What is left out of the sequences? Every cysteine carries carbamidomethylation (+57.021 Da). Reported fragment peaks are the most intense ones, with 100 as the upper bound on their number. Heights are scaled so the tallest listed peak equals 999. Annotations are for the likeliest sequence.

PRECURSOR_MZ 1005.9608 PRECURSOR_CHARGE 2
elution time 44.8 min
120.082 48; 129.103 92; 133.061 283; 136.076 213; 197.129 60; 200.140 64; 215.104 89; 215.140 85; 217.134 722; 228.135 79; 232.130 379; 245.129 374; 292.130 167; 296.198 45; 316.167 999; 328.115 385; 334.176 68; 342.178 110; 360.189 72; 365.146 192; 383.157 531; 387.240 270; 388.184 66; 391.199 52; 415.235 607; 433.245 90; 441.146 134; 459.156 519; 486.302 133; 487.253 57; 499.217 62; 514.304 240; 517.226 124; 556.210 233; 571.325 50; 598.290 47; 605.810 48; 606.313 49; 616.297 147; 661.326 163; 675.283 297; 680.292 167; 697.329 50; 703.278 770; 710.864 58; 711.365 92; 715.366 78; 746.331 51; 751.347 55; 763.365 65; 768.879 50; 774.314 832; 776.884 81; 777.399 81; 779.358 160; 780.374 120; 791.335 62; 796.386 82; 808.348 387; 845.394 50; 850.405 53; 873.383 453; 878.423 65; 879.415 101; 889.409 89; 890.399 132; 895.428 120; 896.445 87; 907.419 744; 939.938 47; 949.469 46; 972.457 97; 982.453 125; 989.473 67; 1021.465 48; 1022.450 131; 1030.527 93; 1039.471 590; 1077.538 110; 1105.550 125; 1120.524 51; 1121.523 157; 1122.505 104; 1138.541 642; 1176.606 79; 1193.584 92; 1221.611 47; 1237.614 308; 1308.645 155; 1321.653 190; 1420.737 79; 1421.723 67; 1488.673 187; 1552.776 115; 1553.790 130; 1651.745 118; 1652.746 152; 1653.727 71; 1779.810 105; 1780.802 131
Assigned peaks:
ion	m/z
F immonium	120.082
y1	133.061
Y immonium	136.076
int(QV-28)	200.140
y2-17	215.104
int(PF-28)	217.134
int(QV)	228.135
y2	232.130
int(PF)	245.129
int(YQ)	292.130
int(PFA)	316.167
b3	328.115
y3-18	342.178
y3	360.189
int(GSDK)	388.184
int(YQV)	391.199
int(PFAV)	415.235
b4-18	441.146
b4	459.156
int(PFAVV)	514.304
b5	556.210
int(PFAVVG)	571.325
a6	675.283
b6	703.278
y6-17	763.365
b7	774.314
y14(2+)	776.884
a8	845.394
b8	873.383
b16(2+)	890.399
y7	895.428
b17(2+)	939.938
b9	972.457
y8	982.453
y9-18	1021.465
y9-17	1022.450
y9	1039.471
y10-18	1120.524
y10-17	1121.523
y10	1138.541
y11	1237.614
y12	1308.645
b14	1488.673
y14	1552.776
y14 13C	1553.790
b15	1651.745
b15 13C	1652.746
b16	1779.810
b16 13C	1780.802
Proposed peptides:
* (pyro)-QESMPFAVVGSDKEYQVN - 0.99
Modifications: cyclisation to pyroglutamate on the N-terminus; Chemical formula: C88H131N21O31S; Monoisotopic mass: 2009.9041 Da; Error: +1.5 ppm; From protein: Neuronal-specific septin-3 (SEPTIN3, Q9UH03); Taxon: Homo sapiens

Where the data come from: Species of origin: Homo sapiens. Fragmentation = HCD.